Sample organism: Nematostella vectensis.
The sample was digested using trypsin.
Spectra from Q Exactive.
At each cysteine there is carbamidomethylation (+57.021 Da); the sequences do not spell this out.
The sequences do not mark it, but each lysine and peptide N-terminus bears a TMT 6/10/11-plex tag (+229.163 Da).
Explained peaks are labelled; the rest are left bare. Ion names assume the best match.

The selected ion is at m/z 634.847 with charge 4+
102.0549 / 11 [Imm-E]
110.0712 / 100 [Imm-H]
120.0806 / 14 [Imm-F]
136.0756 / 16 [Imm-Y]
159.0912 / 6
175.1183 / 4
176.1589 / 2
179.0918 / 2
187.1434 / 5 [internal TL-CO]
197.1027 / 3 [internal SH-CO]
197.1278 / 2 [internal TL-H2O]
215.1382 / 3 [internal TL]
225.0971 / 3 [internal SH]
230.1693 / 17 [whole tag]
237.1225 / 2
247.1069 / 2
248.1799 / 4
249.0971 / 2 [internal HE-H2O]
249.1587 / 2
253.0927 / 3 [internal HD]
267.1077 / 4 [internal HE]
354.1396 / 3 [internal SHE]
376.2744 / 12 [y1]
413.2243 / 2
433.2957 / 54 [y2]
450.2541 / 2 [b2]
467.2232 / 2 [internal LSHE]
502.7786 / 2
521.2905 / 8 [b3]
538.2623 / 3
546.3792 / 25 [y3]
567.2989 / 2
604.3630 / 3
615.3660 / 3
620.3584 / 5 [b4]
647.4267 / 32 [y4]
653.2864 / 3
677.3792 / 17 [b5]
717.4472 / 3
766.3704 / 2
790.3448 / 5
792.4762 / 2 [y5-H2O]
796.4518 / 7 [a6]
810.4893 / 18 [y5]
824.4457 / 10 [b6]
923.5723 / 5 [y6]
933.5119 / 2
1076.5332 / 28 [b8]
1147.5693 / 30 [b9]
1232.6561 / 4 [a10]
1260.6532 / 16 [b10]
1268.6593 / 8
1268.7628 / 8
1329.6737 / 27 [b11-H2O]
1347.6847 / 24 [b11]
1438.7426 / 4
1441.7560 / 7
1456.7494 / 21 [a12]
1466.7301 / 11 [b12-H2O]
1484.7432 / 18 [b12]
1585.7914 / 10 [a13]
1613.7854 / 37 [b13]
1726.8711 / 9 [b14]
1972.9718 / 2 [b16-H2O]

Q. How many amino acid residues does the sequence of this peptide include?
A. Length: 19 residues.

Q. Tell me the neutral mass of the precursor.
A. In daltons, 2535.359, from (m/z − 1.00728) × 4.

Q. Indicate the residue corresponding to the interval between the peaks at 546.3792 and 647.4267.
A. Observed difference: 101.0475. Matching residue: threonine (T). Residue mass: 101.0477.

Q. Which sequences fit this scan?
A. YGAVGFHDALSHELYTLGK
Assignment confidence: 99%

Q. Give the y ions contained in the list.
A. y1, y2, y3, y4, y5 and y6.